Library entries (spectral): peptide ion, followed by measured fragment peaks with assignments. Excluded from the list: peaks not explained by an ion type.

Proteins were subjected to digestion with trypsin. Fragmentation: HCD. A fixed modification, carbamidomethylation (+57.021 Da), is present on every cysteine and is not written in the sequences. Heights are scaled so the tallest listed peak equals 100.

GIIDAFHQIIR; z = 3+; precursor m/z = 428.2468
110.0717	27	imm(H)
120.0810	26	imm(F)
143.1181	100	a2
158.0929	4	y1-NH3
171.1126	14	b2
175.1192	31	y1
201.1235	13	internal ID-CO
229.1188	26	internal ID
257.1399	3	internal FH-CO
266.1245	10	internal HQ
271.1765	2	y2-NH3
285.1343	9	internal FH
288.2032	15	y2
300.1557	13	internal IDA
333.7060	37	y5 2+
356.1741	2	internal AFH
401.2878	17	y3
407.2403	14	y6 2+
413.1927	3	internal FHQ
442.7583	6	y7 2+
471.1991	3	internal DAFH
484.2299	3	internal AFHQ
500.2722	27	y8 2+
511.3353	3	y4-H2O
512.3207	9	y4-NH3
529.3457	57	y4
556.8134	7	y9 2+
666.4044	51	y5
813.4728	16	y6
884.5105	20	y7
999.5399	18	y8
Match probability: 99%

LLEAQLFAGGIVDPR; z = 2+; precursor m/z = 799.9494
101.0715	2	imm(Q)
120.0810	12	imm(F)
129.0663	2	internal AG
173.0925	1	internal EA-CO
175.1193	10	y1
183.0770	2	internal EA-H2O
199.1807	17	a2
200.1033	3	internal AQ
201.0871	3	internal EA
214.1552	1	internal QL-CO
215.1398	2	internal LE-CO
219.1134	2	internal FA
227.1758	15	b2
242.1503	2	internal QL
243.1346	5	internal LE
255.1455	3	y2-NH3
261.1593	1	internal LF
272.1720	100	y2
311.1359	4	internal EAQ-H2O
313.1871	2	internal AQL
314.1719	1	internal LEA
329.1456	4	internal EAQ
356.2175	4	b3
427.2558	3	b4
442.2309	3	internal LEAQ
555.3146	3	b5
656.3749	2	y6
668.3987	1	b6
713.3958	9	y7
784.4320	9	y8
931.5001	13	y9
1044.5846	5	y10
1172.6377	3	y11
1243.6813	2	y12
1372.7227	1	y13
Match probability: 99%

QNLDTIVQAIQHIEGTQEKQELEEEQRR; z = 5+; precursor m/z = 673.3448
101.0714	21	a1
110.0715	22	imm(H)
175.1190	28	y1
217.0816	18	internal DT
226.0819	25	b2-NH3
228.1344	40	internal NL
243.1086	22	b2
299.1717	31	internal VQA
312.1560	38	internal LDT-H2O
330.1647	24	internal LDT
339.1659	30	b3-NH3
359.1854	20	y5 2+
554.2565	19	b5-H2O
555.2412	20	b5-NH3
608.7979	19	y9 2+
667.3408	32	b6-H2O
669.9453	21	p-NH3 5+
713.6853	61	y17 3+
737.3657	22	y11 2+
756.3726	18	y18 3+
794.0638	21	y19 3+
817.7446	100	y20 3+
860.4300	39	y21 3+
880.4308	51	y14 2+
893.4542	79	y22 3+
944.9526	94	y15 2+
965.5046	20	b9-H2O
1001.4954	52	y16 2+
1001.9966	74	y16 2+ iso1
1070.0249	68	y17 2+
1134.0560	30	y18 2+
Match probability: 99%